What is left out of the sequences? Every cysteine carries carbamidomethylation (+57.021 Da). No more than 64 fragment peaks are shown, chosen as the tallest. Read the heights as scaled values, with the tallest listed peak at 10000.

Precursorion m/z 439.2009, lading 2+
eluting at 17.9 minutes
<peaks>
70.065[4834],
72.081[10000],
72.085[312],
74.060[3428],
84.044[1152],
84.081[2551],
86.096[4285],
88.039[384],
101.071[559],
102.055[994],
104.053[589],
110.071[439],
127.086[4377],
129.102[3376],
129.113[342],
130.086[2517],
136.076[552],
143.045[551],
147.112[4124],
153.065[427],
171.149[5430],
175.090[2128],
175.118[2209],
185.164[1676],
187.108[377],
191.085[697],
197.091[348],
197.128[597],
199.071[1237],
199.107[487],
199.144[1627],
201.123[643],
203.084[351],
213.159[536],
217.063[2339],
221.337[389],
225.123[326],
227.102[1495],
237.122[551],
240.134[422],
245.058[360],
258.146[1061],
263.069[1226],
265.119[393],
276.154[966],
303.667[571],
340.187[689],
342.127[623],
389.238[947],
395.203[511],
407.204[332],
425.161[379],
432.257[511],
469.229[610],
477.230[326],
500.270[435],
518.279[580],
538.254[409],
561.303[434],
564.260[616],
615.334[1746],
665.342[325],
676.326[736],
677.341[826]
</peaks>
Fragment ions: 147.11 is y1+ +K; 276.15 is y2+ +E; 389.24 is y3+ +L; 518.28 is y4+ +E; 615.33 is y5+ +P; 263.07 is b2+ +M(+15.99)D; 129.10 is y1-H2O+; 130.09 is y1-NH3+; 258.15 is y2-H2O+; 500.27 is y4-H2O+; 199.07 is b2-CH4SO+; 245.06 is b2-H2O+; 407.20 is p-CH4SO++; 340.19 is PEL internal; 342.13 is DPE internal; 469.23 is PELE internal; 70.07 is P immonium; 84.04 is E-H2O immonium; 84.08 is K-NH3 immonium; 86.10 is L/I immonium; 88.04 is D immonium; 102.06 is E immonium; 104.05 is M immonium
Interpretation: M(+15.99)DPELEK
Chance of being right: 99%
Precursor error: -3.0 ppm | Share of listed intensity explained: 42% | Backbone bonds with an ion: 5 of 6 | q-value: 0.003 | Source protein: Cytochrome c oxidase assembly protein COX16 homolog, mitochondrial (COX16, Q9P0S2) | Protein positions: 48-54 | Taxon: Homo sapiens | Neutral mass: 876.387 Da

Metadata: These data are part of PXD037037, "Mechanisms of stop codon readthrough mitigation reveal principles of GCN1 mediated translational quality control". Species in the dataset: Caenorhabditis elegans and Homo sapiens. The peptides result from digestion with trypsin. Instrument: Q Exactive HF, HCD.